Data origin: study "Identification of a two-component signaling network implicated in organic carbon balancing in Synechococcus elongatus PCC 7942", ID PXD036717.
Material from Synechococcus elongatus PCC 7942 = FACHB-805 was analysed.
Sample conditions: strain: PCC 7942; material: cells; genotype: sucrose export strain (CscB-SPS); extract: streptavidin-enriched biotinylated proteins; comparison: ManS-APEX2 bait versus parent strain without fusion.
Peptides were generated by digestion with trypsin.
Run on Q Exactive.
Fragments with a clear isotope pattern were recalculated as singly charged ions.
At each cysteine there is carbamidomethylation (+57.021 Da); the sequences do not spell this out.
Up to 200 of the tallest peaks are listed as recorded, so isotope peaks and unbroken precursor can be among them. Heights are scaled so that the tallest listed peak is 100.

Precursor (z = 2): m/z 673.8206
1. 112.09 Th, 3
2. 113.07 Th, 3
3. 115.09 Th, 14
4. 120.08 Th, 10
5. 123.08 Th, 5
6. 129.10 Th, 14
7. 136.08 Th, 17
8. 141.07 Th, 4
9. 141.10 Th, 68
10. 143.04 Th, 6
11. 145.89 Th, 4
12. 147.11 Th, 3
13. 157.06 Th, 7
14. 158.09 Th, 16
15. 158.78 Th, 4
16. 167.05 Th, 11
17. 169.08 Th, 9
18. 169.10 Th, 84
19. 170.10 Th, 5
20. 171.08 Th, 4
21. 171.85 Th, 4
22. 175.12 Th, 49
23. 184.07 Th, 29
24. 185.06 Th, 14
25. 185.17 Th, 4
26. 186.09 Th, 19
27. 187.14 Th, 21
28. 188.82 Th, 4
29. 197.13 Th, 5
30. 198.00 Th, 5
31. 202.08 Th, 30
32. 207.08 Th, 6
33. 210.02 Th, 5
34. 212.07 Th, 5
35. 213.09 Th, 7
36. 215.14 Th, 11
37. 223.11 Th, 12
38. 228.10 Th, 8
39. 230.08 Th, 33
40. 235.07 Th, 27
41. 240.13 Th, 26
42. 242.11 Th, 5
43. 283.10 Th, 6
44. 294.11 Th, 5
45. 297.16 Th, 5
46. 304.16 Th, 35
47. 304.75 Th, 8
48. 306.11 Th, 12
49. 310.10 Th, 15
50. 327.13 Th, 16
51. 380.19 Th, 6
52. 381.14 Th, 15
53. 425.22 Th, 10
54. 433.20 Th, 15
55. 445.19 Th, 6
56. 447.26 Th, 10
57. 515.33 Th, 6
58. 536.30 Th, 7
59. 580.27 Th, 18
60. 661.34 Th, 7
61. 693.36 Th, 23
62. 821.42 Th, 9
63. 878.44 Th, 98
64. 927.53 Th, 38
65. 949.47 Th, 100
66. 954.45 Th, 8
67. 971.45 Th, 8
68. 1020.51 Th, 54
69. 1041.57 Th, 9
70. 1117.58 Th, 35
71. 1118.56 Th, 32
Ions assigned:
ion	m/z
y1 +R	175.12
y2 +E	304.16
y3 +E	433.20
y4 +F	580.27
y5 +L	693.36
y6 +Q	821.42
y7 +G	878.44
y8 +A	949.47
y9 +A	1020.51
b2 +ND	230.08
b3 +P	327.13
y1-NH3	158.09
b2-H2O	212.07
b3-NH3	310.10
b4-NH3	381.14
a2	202.08
internal PA-CO	141.10
internal PA	169.10
internal GQ	186.09
internal DP	213.09
internal PAA	240.13
internal PAAG	297.16
internal PAAGQ	425.22
immonium R-NH3	112.09
immonium F	120.08
internal PA 13C	170.10
Candidate: NDPAAGQLFEER
Confidence: 0.99
Formula: C57H87N17O21 | Calculated monoisotopic mass: 1345.6262 Da | Precursor error: +0.3 ppm | Intensity explained: 62% | Bond coverage: 10 of 11 | Order taken from the database: N1-D2